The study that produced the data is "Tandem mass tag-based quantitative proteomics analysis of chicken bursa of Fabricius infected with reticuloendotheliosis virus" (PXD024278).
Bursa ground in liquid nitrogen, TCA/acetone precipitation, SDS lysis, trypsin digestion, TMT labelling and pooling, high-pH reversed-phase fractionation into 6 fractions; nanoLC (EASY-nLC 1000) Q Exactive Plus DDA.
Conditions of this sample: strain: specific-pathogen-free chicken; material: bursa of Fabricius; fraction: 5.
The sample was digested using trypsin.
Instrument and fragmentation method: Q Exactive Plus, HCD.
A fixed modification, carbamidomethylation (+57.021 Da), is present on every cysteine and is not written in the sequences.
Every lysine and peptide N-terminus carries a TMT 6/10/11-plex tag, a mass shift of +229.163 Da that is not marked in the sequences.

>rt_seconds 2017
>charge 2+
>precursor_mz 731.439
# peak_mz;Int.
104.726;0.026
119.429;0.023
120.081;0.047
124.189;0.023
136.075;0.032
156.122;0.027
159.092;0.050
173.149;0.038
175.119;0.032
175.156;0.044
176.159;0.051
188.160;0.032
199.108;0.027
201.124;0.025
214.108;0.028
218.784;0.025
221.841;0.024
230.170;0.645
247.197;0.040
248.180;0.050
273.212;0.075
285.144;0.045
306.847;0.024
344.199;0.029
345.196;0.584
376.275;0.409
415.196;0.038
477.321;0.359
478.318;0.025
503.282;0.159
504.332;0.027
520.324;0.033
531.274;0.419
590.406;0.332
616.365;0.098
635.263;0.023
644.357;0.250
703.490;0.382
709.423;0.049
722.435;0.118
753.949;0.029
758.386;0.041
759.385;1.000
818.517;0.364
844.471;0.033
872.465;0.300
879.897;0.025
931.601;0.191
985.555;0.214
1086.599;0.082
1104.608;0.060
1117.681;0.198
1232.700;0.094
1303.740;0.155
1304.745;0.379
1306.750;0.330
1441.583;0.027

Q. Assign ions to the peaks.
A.
* 376.275 = y1 +K
* 477.321 = y2 +T
* 590.406 = y3 +L
* 703.490 = y4 +I
* 818.517 = y5 +D
* 931.601 = y6 +I
* 1117.681 = y7 +W
* 345.196 = b1 +D
* 531.274 = b2 +W
* 644.357 = b3 +I
* 759.385 = b4 +D
* 872.465 = b5 +I
* 985.555 = b6 +L
* 1086.599 = b7 +T
* 503.282 = a2
* 616.365 = a3
* 844.471 = a5
* 722.435 = p-H2O++
* 415.196 = internal WID
* 159.092 = imm. W
* 230.170 = cleaved tag

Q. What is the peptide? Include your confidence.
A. DWIDILTK (confident)